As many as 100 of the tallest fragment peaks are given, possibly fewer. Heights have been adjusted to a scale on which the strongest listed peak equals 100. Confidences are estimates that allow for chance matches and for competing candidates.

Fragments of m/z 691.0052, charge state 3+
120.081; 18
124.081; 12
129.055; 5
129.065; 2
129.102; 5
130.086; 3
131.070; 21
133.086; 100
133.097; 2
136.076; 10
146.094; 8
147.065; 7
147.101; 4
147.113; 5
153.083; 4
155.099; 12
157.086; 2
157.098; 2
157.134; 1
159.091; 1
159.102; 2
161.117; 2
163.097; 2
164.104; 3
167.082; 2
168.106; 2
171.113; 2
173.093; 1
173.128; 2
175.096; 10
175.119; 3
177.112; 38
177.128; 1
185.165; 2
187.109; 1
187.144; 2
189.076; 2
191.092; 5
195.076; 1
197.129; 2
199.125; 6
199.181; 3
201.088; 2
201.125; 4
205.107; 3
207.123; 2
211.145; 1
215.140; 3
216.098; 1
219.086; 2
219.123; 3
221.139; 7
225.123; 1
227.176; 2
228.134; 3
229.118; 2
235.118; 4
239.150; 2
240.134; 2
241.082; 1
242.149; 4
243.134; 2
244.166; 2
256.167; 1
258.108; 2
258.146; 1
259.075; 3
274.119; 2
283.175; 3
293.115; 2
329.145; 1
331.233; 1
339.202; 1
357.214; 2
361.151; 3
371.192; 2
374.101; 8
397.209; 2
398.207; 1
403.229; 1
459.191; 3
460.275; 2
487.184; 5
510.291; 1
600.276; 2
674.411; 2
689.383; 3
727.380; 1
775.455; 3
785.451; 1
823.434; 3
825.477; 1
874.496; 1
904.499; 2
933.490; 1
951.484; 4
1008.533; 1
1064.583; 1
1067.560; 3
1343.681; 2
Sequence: [Gln->pyro-Glu]-QM[Oxidation]DLLQEFYETTLEALK, 99%
Modifications: cyclisation to pyroglutamate on the N-terminus and oxidation on M2
Chemical formula: C93H143N19O32S
Precursor mass error: +3.4 ppm
Backbone bonds with an ion: 12 of 16
Protein: COP9 signalosome complex subunit 2 (COPS2, P61201)
Neutral mass: 2069.994 Da
Stretches of unproven order: Q1-M2, E7-F8, T12-L13, A15-L16
Ions assigned:
imm(F)	120.08
y1-H2O	129.10
y1-NH3	130.09
imm(Y)	136.08
y1	147.11
b2-CH4SO	195.08
b2	259.08
y3	331.23
b3	374.10
a4	459.19
y4	460.28
b4	487.18
b5	600.28
y6	674.41
y7	775.46
y8	904.50
y9	1067.56
y11	1343.68

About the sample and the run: Sample origin: Homo sapiens. Experimental condition: strain: SUM159; material: cancer cells; resistance: MZ1-resistant; extract: total proteome. Enzyme: trypsin. The experiment used HCD for fragmentation.